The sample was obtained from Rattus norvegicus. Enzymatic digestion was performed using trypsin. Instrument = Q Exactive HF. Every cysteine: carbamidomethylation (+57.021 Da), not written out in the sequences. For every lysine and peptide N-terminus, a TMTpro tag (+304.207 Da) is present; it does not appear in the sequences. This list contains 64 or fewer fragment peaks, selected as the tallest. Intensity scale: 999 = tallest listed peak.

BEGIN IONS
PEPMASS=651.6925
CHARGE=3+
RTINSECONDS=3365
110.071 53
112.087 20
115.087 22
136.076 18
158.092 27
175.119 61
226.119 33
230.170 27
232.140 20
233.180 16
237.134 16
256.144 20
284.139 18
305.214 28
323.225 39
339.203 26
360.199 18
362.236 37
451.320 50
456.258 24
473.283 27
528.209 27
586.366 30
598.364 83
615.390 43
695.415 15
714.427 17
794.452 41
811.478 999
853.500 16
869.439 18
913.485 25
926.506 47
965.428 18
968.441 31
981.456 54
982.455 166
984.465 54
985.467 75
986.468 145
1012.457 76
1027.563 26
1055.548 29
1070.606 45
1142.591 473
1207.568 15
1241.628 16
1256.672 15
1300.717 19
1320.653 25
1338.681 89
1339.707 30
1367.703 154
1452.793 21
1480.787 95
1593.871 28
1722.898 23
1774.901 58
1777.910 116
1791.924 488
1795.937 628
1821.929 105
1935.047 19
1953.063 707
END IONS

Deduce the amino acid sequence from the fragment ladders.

The uncharged mass of the precursor at m/z 651.6925 (3+) is 1952.056 Da.

We read the y series from the C-terminus, starting from water plus a proton (19.018):
y1 175.119: +156.101 = R
y2 232.140: +57.021 = G
y3 360.199: +128.059 = Q
y4 473.283: +113.084 = L/I
y5 586.366: +113.083 = L/I
y6 714.427: +128.061 = Q
y7 811.478: +97.051 = P
y8 926.506: +115.028 = D
y9 1055.548: +129.042 = E
y10 1241.628: +186.080 = W
y11 1338.681: +97.053 = P
Whole peptide (MH+) minus the last y ion: 614.38 = a stretch that the mass alone does not identify

Take a proton (1.007) as the start and read the b series from the N-terminus:
b1 362.236: +361.229 = G with the terminal +304.21
b3 615.390: +253.154 = a gap, perhaps P + R
b? 1027.563: +412.173 = a stretch that the mass alone does not identify
b? 1142.591: +115.028 = D
b? 1367.703: +225.112 = a gap, perhaps P + Q
b? 1480.787: +113.084 = L/I
b? 1593.871: +113.084 = L/I
Spacing between the final b ion and MH+ minus water: 341.18 = a stretch that the mass alone does not identify

So far the sequence reads G<253.154>PWEDPQLLQGR, with masses in place of the unread parts. L is written for L/I.

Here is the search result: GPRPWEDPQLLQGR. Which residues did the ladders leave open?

- PR: calculated 253.154, observed 253.154
Peptide mass: 1952.055 Da (calculated).

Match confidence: 99%
Assignments:
112.087 → Imm-R-NH3
158.092 → y1-NH3
175.119 → y1
226.119 → PQ internal
232.140 → y2
256.144 → PW-CO internal
284.139 → PW internal
305.214 → cleaved tag
339.203 → PQL internal
360.199 → y3
362.236 → b1
456.258 → y4-NH3
473.283 → y4
528.209 → PWED internal
586.366 → y5
598.364 → b3-NH3
615.390 → b3
695.415 → b4-NH3
714.427 → y6
794.452 → y7-NH3
811.478 → y7
926.506 → y8
1027.563 → b6
1055.548 → y9
1142.591 → b7
1241.628 → y10
1338.681 → y11
1339.707 → a9
1367.703 → b9
1452.793 → a10
1480.787 → b10
1593.871 → b11
1953.063 → precursor